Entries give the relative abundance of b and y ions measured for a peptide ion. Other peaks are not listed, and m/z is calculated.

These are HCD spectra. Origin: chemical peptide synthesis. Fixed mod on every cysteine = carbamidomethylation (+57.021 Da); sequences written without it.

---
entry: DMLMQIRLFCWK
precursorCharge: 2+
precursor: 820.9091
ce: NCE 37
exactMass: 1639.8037
mz_array: [147.113, 247.075, 333.192, 360.159, 493.223, 888.443, 909.476, 1022.560, 1148.595, 1150.619, 1281.659, 1308.626]
intensity_array: [39, 100, 37, 40, 11, 11, 28, 28, 8, 48, 72, 12]
ion: ["y1", "b2", "y2", "b3", "y3", "b7", "y6", "y7", "b9", "y8", "y9", "b10"]

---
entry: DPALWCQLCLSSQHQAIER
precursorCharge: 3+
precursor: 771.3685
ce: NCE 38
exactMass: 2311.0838
mz_array: [175.119, 213.087, 284.124, 304.162, 377.204, 397.208, 417.246, 488.283, 616.341, 664.822, 753.400, 865.409, 881.459, 968.491, 1055.523, 1168.607, 1328.638, 1441.722]
intensity_array: [35, 48, 100, 10, 3, 16, 8, 19, 21, 5, 26, 8, 11, 26, 45, 20, 25, 10]
ion: ["y1", "b2", "b3", "y2", "y6++", "b4", "y3", "y4", "y5", "y11++", "y6", "y14++", "y7", "y8", "y9", "y10", "y11", "y12"]

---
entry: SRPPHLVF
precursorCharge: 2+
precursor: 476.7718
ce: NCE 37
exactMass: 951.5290
mz_array: [166.086, 244.140, 265.155, 288.156, 341.193, 344.698, 394.232, 438.246, 575.305, 688.389, 709.403]
intensity_array: [16, 13, 7, 100, 9, 20, 3, 6, 89, 10, 2]
ion: ["y1", "b2", "y2", "b5++", "b3", "b6++", "b7++", "b4", "b5", "b6", "y6"]

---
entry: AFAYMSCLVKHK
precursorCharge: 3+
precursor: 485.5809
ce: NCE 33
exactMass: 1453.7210
mz_array: [147.113, 219.113, 284.172, 290.150, 392.729, 412.267, 436.245, 501.765, 511.335, 583.296, 618.815, 624.419, 692.349, 784.450, 871.482, 1002.522, 1165.586]
intensity_array: [28, 100, 43, 13, 6, 28, 27, 50, 17, 53, 69, 17, 6, 23, 81, 45, 2]
ion: ["y1", "b2", "y2", "b3", "y6++", "y3", "y7++", "y8++", "y4", "y9++", "y10++", "y5", "y11++", "y6", "y7", "y8", "y9"]